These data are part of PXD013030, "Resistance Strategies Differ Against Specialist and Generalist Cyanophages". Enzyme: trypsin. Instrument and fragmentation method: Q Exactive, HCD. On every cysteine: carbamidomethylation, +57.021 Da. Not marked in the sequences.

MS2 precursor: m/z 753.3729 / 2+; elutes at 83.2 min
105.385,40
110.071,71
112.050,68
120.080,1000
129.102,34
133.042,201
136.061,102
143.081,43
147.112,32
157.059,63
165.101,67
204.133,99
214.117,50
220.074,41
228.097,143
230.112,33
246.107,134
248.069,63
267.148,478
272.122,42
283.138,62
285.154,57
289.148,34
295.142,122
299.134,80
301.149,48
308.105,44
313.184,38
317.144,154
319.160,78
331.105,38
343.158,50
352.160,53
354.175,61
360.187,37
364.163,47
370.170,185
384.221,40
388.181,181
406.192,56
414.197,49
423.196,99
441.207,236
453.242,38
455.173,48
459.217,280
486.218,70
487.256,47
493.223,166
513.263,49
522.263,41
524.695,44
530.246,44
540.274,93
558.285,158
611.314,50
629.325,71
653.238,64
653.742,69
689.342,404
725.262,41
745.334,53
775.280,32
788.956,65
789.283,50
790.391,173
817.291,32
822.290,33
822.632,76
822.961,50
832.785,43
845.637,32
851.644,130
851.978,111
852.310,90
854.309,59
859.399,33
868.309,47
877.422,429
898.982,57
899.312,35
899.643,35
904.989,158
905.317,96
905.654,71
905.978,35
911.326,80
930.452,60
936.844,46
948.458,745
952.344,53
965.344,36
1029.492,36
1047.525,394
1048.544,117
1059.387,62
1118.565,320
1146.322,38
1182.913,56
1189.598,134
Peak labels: 147.112 is y1 | 204.133 is y2 | 319.160 is y3 | 406.192 is y4 | 493.223 is y5 | 689.342 is y7 | 790.391 is y8 | 877.422 is y9 | 948.458 is y10 | 1047.525 is y11 | 1118.565 is y12 | 1189.598 is y13 | 246.107 is b3 | 317.144 is b4 | 388.181 is b5 | 459.217 is b6 | 558.285 is b7 | 629.325 is b8 | 129.102 is y1-H2O | 301.149 is y3-H2O | 930.452 is y10-H2O | 157.059 is b2-H2O | 228.097 is b3-H2O | 299.134 is b4-H2O | 370.170 is b5-H2O | 441.207 is b6-H2O | 540.274 is b7-H2O | 611.314 is b8-H2O | 289.148 is a4 | 360.187 is a5 | 143.081 is AA internal | 214.117 is AAA internal | 230.112 is SAA internal | 285.154 is AAAA internal | 313.184 is AAAV internal | 486.218 is PVSSN[+0.9840] internal
Putative peptide: SSAAAAVASTPVSSN[+0.9840]GK 0.98
Theoretical neutral mass: 1504.7369 Da
Error: -3.8 ppm
Matched intensity: 50%
Cleavages seen: 13 of 16
Measured neutral mass: 1504.731 Da